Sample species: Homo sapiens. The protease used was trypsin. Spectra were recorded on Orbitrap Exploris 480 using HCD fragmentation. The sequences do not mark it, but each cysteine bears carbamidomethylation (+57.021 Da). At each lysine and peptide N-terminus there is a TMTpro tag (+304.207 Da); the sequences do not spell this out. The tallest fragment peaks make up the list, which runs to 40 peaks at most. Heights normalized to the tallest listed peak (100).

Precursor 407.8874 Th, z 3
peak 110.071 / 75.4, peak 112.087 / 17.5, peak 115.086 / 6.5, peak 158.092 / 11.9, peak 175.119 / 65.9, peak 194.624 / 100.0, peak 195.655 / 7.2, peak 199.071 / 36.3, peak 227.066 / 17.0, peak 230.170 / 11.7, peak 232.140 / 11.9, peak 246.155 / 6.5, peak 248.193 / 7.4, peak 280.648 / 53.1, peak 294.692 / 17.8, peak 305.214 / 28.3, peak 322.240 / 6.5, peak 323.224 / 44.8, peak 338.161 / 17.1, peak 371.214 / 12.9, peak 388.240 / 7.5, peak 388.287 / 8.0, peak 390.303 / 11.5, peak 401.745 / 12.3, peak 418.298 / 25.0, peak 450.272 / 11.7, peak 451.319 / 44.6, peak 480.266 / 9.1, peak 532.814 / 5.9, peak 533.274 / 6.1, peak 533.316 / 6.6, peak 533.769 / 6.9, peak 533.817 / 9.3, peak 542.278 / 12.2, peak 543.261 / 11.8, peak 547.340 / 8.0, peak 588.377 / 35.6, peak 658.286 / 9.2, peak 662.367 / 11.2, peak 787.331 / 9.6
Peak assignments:
175.119 y1
388.240 y3
194.624 y3++
280.648 y5++
338.161 y6++
418.298 b1
547.340 b2
662.367 b3
158.092 y1-NH3
371.214 y3-NH3
543.261 y5-NH3
658.286 y6-NH3
787.331 y7-NH3
390.303 a1
112.087 imm R-NH3
305.214 tag ion
Best hit: IEDGN[+0.9840]GRR (99%)
Modifications: deamidation on N5 | Elemental formula: C43[13C]7H85N15[15N]2O18 | Calculated monoisotopic mass: 1220.6434 Da | Error: -2.5 ppm | Backbone bonds with an ion: 5 of 7 | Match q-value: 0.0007 | Neutral mass: 1220.640 Da